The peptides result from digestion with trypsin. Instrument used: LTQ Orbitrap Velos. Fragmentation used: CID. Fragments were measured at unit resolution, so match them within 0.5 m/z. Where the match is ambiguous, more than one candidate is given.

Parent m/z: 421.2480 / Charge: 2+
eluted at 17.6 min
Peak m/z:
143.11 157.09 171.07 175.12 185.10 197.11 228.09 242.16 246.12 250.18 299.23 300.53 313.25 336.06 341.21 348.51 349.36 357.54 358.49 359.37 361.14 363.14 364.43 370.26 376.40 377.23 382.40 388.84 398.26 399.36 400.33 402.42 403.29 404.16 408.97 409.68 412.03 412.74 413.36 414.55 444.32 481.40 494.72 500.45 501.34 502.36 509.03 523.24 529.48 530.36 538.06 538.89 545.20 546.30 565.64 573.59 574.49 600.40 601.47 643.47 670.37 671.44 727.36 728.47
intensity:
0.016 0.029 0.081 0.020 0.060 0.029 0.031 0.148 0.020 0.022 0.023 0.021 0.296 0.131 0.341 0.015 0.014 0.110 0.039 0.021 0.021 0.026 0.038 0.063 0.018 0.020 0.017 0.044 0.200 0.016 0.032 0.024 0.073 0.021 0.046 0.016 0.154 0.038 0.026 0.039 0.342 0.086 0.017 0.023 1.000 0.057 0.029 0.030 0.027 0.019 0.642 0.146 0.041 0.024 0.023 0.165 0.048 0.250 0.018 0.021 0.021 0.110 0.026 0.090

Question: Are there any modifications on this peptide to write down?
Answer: Negative.

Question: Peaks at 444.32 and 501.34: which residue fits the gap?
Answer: Gap: 57.02 | Match: glycine (G) | Residue mass: 57.02

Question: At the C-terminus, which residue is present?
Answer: Arginine (R).

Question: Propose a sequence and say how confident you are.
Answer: LGAVGPTAR
Probability correct: 99%

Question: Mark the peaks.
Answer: 501.34 is y5 | 444.32 is y4 | 341.21 is b4 | 313.25 is a4 | 600.40 is y6 | 398.26 is b5 | 242.16 is b3 | 671.44 is y7 | 728.47 is y8 | 171.07 is b2 | 370.26 is a5 | 502.36 is y5 isotope | 246.12 is y2 | 601.47 is y6 isotope | 399.36 is b5 isotope

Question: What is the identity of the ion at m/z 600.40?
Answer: m/z 600.40 is identified as y6, representing the last 6 residues (VGPTAR), charge 1+.